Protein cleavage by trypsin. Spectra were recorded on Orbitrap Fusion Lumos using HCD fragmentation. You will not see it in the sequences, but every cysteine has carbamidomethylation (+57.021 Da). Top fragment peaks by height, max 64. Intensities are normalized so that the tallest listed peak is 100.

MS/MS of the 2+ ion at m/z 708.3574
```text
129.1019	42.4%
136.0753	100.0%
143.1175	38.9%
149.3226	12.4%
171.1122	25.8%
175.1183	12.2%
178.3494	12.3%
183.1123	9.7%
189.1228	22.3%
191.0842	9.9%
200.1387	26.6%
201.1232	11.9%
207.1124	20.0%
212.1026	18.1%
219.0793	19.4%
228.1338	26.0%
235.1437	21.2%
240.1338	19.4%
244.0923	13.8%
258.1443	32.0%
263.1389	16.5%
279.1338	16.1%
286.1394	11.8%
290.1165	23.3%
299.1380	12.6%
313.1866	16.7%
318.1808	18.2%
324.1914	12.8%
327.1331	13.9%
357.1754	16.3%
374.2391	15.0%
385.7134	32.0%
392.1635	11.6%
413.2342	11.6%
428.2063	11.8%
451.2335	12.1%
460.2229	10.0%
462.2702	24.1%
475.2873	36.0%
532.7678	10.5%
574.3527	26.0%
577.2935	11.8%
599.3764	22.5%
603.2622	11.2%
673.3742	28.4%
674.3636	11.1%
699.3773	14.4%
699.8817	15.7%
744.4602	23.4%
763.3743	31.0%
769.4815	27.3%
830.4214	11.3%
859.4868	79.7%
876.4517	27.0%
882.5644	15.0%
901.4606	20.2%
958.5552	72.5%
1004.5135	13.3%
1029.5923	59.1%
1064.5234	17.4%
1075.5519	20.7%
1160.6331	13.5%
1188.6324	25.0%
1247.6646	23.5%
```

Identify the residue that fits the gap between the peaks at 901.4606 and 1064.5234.
Observed 163.0628, residue mass 163.0633, matched to tyrosine (Y).

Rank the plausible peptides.
SFKVPNPMYYVA (confident, 99%)

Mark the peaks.
  136.0753 immonium Y
  171.1122 y_2-H2O+
  189.1228 y_2+
  207.1124 a_2+
  385.7134 b_7++
  451.2335 b_8++
  462.2702 b_4+
  532.7678 b_9++
  901.4606 b_8+
  1064.5234 b_9+

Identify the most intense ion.
m/z 136.0753 is labelled immonium Y, which refers to the immonium ion of tyrosine.

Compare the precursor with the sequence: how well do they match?
A theoretical m/z of 708.3550 puts the error at +3.3 ppm.